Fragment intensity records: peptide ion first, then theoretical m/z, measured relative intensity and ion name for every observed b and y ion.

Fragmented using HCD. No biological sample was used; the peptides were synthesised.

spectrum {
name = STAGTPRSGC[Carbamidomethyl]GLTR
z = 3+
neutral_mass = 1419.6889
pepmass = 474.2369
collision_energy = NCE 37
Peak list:
175.119=14 "y1+"
189.087=14 "b2+"
276.167=2 "y2+"
446.272=4 "y4+"
453.732=1 "y8++"
502.259=30 "y9++"
552.783=5 "y10++"
581.293=51 "y11++"
606.303=2 "y5+"
616.812=100 "y12++"
663.324=6 "y6+"
667.336=5 "y13++"
750.356=15 "y7+"
}

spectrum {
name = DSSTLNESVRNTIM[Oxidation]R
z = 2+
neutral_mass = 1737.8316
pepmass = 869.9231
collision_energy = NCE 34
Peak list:
175.119=100 "y1+"
203.066=13 "b2+"
290.098=3 "b3+"
322.154=3 "y2+"
391.146=17 "b4+"
496.769=23 "y8++"
504.230=7 "b5+"
650.329=7 "y5+"
652.807=3 "b12++"
747.316=10 "b7+"
812.410=100 "y14++"
1089.517=7 "b10+"
1203.560=3 "b11+"
1304.608=3 "b12+"
1417.692=3 "b13+"
}

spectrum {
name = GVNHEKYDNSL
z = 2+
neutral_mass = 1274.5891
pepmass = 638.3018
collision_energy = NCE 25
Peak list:
110.071=4 "H immonium"
132.102=6 "y1+"
136.074=6 "Y immonium"
157.097=11 "b2+"
219.134=29 "y2+"
271.140=8 "b3+"
333.177=13 "y3+"
408.199=17 "b4+"
448.204=5 "y4+"
472.217=16 "b8++"
503.235=26 "y8++"
529.239=29 "b9++"
537.242=23 "b5+"
560.257=86 "y9++"
572.755=100 "b10++"
609.791=9 "y10++"
611.267=7 "y5+"
665.337=14 "b6+"
739.362=18 "y6+"
828.400=13 "b7+"
868.405=33 "y7+"
943.427=39 "b8+"
1005.464=22 "y8+"
1057.470=22 "b9+"
1119.506=11 "y9+"
}

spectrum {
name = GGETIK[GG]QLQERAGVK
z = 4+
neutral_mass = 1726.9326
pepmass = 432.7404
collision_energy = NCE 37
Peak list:
115.050=81 "b2+"
147.113=100 "y1+"
244.093=30 "b3+"
246.181=13 "y2+"
265.674=8 "y5++"
303.203=12 "y3+"
330.195=12 "y6++"
345.140=29 "b4+"
374.240=14 "y4+"
394.225=35 "y7++"
450.767=57 "y8++"
458.225=5 "b5+"
514.796=25 "y9++"
530.341=28 "y5+"
635.865=24 "y10++"
659.383=57 "y6+"
700.362=7 "b6+"
787.442=71 "y7+"
900.526=51 "y8+"
1028.585=25 "y9+"
}

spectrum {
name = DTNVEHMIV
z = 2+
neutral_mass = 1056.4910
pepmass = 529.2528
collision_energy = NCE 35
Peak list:
118.086=96 "y1+"
217.082=58 "b2+"
231.170=22 "y2+"
331.125=32 "b3+"
348.651=13 "b6++"
430.193=17 "b4+"
499.270=29 "y4+"
559.236=14 "b5+"
628.312=24 "y5+"
696.295=100 "b6+"
727.381=16 "y6+"
827.335=83 "b7+"
841.424=24 "y7+"
940.419=18 "b8+"
}

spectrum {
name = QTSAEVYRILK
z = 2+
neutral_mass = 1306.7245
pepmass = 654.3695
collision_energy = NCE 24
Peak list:
147.113=43 "y1+"
230.114=50 "b2+"
260.197=21 "y2+"
468.233=7 "b8++"
517.225=7 "b5+"
524.775=29 "b9++"
529.382=14 "y4+"
539.816=29 "y9++"
581.317=36 "b10++"
590.340=21 "y10++"
692.445=36 "y5+"
791.514=43 "y6+"
920.556=43 "y7+"
935.458=7 "b8+"
991.594=29 "y8+"
1048.542=21 "b9+"
1078.625=100 "y9+"
1161.626=43 "b10+"
1179.673=21 "y10+"
}

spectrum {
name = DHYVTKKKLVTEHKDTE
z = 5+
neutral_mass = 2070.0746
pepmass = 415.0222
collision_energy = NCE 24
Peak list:
148.060=81 "y1+"
249.108=10 "y2+"
253.093=59 "b2+"
315.148=13 "y5++"
334.191=42 "b8+++"
357.849=10 "y9+++"
371.885=45 "b9+++"
400.547=7 "y10+++"
404.908=39 "b10+++"
416.156=48 "b3+"
430.193=54 "y7++"
436.735=9 "b7++"
443.245=26 "y11+++"
479.727=57 "y8++"
481.605=17 "b12+++"
485.944=41 "y12+++"
492.230=29 "y4+"
500.782=42 "b8++"
515.225=20 "b4+"
519.626=100 "y13+++"
536.269=17 "y9++"
552.649=10 "y14+++"
608.332=12 "b15+++"
}